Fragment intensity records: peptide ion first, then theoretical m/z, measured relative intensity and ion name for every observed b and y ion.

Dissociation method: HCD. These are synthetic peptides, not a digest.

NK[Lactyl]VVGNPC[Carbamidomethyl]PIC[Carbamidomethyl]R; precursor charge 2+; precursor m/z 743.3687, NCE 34
175.119 20 y1
315.166 100 b2
414.235 50 b3
513.303 5 b4
916.413 58 y7

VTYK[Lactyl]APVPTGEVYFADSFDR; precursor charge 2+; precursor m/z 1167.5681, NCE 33
175.119 89 y1
201.123 20 b2
364.187 34 b3
524.246 51 y4
639.273 16 y5
752.341 19 y13 2+
857.379 26 y7
1020.442 21 y8
1215.626 17 b11
1503.675 100 y13
1602.743 20 y14
1699.796 96 y15
1770.833 34 y16

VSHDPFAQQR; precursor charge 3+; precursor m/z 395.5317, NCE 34
175.119 100 y1
187.108 3 b2
220.100 6 b4 2+
268.627 2 b5 2+
303.178 32 y2
324.167 8 b3
431.236 61 y3
439.194 48 b4
502.273 92 y4
536.246 16 b5
649.342 11 y5
683.315 8 b6
746.394 26 y6
861.421 7 y7

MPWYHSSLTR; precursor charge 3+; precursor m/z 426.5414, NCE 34
175.119 34 y1
229.101 2 b2
276.167 10 y2
350.690 46 y6 2+
389.251 15 y3
415.180 1 b3
432.222 10 y7 2+
476.283 41 y4
525.262 11 y8 2+
563.315 100 y5
573.788 8 y9 2+
700.374 81 y6
863.437 86 y7
1049.516 23 y8

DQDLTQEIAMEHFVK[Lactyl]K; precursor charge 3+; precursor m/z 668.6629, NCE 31
147.113 49 y1
244.093 87 b2
347.229 70 y2
359.120 100 b3
365.716 2 y5 2+
430.237 8 y6 2+
495.758 11 y7 2+
573.251 8 b5
587.818 18 y9 2+
593.366 16 y4
652.339 15 y10 2+
716.369 16 y11 2+
730.425 34 y5
766.893 67 y12 2+
823.435 27 y13 2+
859.467 23 y6
880.948 10 y14 2+
943.437 14 b8
990.508 40 y7
1061.545 43 y8
1174.629 22 y9
1303.672 13 y10

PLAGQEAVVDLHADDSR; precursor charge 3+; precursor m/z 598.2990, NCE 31
175.119 94 y1
211.144 65 b2
262.151 100 y2
282.181 24 b3
339.203 14 b4
350.654 30 y6 2+
377.178 23 y3
407.196 26 y7 2+
464.710 6 y8 2+
492.205 6 y4
514.244 14 y9 2+
563.242 54 y5
563.778 4 y10 2+
615.828 1 b12 2+
663.818 3 y12 2+
667.341 16 b7
700.301 33 y6
727.847 4 y13 2+
756.358 5 y14 2+
766.373 32 b15 2+
791.876 8 y15 2+
813.385 11 y7
848.418 17 y16 2+
928.412 23 y8
980.505 11 b10
1027.480 48 y9
1093.589 3 b11
1126.549 11 y10
1197.586 13 y11
1326.628 16 y12

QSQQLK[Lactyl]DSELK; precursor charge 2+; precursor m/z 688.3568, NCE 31
147.113 100 y1
216.098 14 b2
260.197 13 y2
344.156 10 b3
389.239 1 y3
472.215 4 b4
476.271 16 y4
585.299 5 b5
591.298 23 y5
615.304 1 b10 2+
624.328 2 y10 2+
791.415 21 y6
904.499 20 y7
987.474 2 b8
1032.557 10 y8
1160.616 4 y9
1229.601 1 b10
1247.648 6 y10

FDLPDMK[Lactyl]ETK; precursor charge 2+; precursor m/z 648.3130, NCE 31
147.113 20 y1
248.160 11 y2
263.103 89 b2
376.187 7 b3
377.203 9 y3
460.723 42 y7 2+
473.239 1 b4
517.265 8 y8 2+
524.736 1 b8 2+
575.260 1 b9 2+
577.319 9 y4
708.360 18 y5
719.307 1 b6
823.387 14 y6
920.439 100 y7
1033.523 8 y8
1048.466 1 b8
1148.550 7 y9

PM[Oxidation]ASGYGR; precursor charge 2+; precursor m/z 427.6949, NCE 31
175.119 12 y1
232.140 4 y2
245.095 44 b2
270.132 1 y5 2+
316.133 8 b3
379.169 6 y7 2+
395.204 4 y3
403.165 2 b4
452.225 12 y4
460.186 1 b5
539.257 28 y5
610.294 100 y6
757.330 32 y7

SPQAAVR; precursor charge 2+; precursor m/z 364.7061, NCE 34
175.119 100 y1
185.092 2 b2
274.187 5 y2
345.224 1 y3
416.262 2 y4
544.320 2 y5